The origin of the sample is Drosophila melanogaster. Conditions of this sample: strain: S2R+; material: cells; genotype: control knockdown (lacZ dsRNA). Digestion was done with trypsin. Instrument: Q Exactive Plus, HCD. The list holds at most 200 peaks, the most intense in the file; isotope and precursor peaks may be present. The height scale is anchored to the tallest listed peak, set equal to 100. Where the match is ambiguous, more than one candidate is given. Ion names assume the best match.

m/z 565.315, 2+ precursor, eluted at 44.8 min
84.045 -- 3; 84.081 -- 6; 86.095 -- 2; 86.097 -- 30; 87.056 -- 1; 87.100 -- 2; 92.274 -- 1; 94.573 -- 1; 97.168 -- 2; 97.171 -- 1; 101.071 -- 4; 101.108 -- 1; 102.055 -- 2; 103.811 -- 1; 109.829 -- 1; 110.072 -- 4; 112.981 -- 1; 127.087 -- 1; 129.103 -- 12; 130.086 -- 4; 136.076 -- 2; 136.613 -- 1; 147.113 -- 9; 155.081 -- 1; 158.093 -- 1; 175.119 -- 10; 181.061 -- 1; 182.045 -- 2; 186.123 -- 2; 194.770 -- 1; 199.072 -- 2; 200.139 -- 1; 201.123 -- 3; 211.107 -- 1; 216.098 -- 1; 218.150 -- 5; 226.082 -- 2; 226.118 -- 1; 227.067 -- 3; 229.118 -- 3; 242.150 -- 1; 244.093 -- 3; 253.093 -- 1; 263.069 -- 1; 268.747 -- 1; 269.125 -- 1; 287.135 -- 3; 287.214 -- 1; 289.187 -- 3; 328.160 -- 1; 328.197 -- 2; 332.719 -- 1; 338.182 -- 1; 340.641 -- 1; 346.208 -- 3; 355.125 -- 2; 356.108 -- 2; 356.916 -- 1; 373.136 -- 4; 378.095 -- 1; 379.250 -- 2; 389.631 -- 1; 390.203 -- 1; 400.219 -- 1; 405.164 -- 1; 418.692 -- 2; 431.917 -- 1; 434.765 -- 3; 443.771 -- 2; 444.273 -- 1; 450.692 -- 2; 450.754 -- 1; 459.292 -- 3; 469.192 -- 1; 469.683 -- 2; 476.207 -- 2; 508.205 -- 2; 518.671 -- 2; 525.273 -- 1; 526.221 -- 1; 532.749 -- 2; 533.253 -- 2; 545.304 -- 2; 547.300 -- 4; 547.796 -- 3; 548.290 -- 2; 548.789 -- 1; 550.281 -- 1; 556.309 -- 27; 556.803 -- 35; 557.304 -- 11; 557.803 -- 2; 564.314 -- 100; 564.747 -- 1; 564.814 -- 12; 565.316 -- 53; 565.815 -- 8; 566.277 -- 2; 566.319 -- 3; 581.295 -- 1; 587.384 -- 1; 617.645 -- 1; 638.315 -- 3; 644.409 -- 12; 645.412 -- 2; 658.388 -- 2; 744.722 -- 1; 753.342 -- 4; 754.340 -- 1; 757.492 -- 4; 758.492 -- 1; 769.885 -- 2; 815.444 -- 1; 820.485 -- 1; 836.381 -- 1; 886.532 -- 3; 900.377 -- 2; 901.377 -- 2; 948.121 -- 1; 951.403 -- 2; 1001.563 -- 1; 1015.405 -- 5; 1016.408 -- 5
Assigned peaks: 147.113 [y1+ +K], 218.150 [y2+ +A], 346.208 [y3+ +Q], 459.292 [y4+ +I], 587.384 [y5+ +K], 644.409 [y6+ +G], 757.492 [y7+ +I], 379.250 [y7++], 886.532 [y8+ +E], 443.771 [y8++], 1001.563 [y9+ +D], 244.093 [b2+ +QD], 373.136 [b3+ +E], 129.103 [y1-H2O+], 130.086 [y1-NH3+], 200.139 [y2-H2O+], 201.123 [y2-NH3+], 328.197 [y3-H2O+], 434.765 [y8-H2O++], 226.082 [b2-H2O+], 227.067 [b2-NH3+], 355.125 [b3-H2O+], 356.108 [b3-NH3+], 469.192 [b4-NH3+], 101.071 [a1+], 216.098 [a2+], 556.309 [p-H2O++], 556.803 [p-NH3++], 565.316 [p++], 186.123 [GK internal], 242.150 [IQ internal], 84.045 [immonium E-H2O], 84.081 [immonium K-NH3], 86.097 [immonium L/I], 101.108 [immonium K], 102.055 [immonium E], 87.100 [immonium L/I M+1], 444.273 [y8++ M+1], 557.304 [p-NH3++ M+1], 557.803 [p-NH3++ M+2], 565.815 [p++ M+1], 566.319 [p++ M+2], 645.412 [y6+ M+1], 758.492 [y7+ M+1]
Possible sequences:
1. QDEIGKIQAK (0.99)
Explained intensity: 54% | Protein match: Golgin-245 (Golgin245, Q9W1R3) | Residues: 906-915 | Residues the ladder does not order: none
Apparently also in the isolation window: IDM[Oxidation]DGYEAAK (2+, m/z 564.75): 229.118 [b2+], 289.187 [y3+], 581.295 [y5+], 638.315 [y6+], 753.342 [y7+], 900.377 [y8+], 1015.405 [y9+]